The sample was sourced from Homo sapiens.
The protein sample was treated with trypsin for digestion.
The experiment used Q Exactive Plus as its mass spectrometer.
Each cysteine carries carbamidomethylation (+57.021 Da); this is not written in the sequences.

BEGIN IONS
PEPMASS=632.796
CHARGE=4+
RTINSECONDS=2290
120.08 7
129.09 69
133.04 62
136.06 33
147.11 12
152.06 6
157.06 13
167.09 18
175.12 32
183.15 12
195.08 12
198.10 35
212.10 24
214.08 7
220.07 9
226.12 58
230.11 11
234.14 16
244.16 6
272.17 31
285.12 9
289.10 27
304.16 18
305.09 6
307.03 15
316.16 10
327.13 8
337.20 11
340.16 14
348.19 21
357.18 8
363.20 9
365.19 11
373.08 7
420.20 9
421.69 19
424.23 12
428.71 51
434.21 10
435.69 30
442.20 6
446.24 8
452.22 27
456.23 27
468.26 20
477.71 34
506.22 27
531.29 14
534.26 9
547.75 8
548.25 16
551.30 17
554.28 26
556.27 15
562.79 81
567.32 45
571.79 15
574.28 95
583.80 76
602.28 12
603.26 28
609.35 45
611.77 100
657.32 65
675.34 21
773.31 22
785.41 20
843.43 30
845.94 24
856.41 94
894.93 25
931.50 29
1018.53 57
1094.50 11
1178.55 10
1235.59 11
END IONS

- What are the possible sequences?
  * AGCSGLGHPIQLDPNQKT[Phospho]PENSK, 0.99

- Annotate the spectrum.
  147.11: y1, 234.14: y2, 348.19: y3, 574.28: y5, 442.20: y7++, 506.22: y8++, 611.77: y10++, 894.93: y15++, 289.10: b3, 603.26: b7, 230.11: y4-H2O++, 556.27: y5-H2O, 657.32: y6-H3PO4, 785.41: y7-H3PO4, 562.79: y10-H3PO4++, 845.94: y15-H3PO4++, 305.09: int(GCS), 327.13: int(DPN), 340.16: int(PNQ), 357.18: int(QLD), 365.19: int(GLGH), 468.26: int(PNQK), 567.32: int(PIQLD), 133.04: immonium C(cam)

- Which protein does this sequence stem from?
  2'-5'-oligoadenylate synthase 3 (OAS3, Q9Y6K5), residues 348 to 370.

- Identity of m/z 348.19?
  You are looking at y3 at m/z 348.19, which corresponds to the last 3 residues (NSK), charge 1+.

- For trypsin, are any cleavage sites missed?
  1 altogether: after K17.